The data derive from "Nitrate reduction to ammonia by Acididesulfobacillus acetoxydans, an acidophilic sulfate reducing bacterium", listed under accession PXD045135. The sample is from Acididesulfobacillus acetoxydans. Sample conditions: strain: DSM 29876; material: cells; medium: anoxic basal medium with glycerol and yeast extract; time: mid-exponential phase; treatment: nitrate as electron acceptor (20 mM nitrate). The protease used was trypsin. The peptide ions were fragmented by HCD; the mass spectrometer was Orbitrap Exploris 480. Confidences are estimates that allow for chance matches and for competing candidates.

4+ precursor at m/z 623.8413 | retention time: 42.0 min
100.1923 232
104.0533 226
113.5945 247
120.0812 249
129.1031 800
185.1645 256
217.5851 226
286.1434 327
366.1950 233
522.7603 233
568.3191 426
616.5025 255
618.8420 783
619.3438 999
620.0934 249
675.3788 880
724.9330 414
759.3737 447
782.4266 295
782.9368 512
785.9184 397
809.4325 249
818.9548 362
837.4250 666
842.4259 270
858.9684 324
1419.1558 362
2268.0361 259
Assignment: MQEKEIVADVLTGLKGSLGNYAR (prob. 90%)
Chemical formula: C108H182N30O35S | Calculated mass: 2491.3105 Da | Mass error: +10.3 ppm | Share of listed intensity explained: 52% | Bond coverage: 7 of 22 | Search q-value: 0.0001 | From protein: Coat F domain (DEACI_2870, A0A8S0XYI2)
Identified fragments:
mz,ion
104.0533,immonium M
286.1434,VAD internal
522.7603,b9^2
568.3191,y11^2
618.8420,y12^2
619.3438,precursor-H2O^4
675.3788,y13^2
759.3737,b6
782.4266,y15^2
809.4325,y16-NH3^2
837.4250,y8
858.9684,y17-NH3^2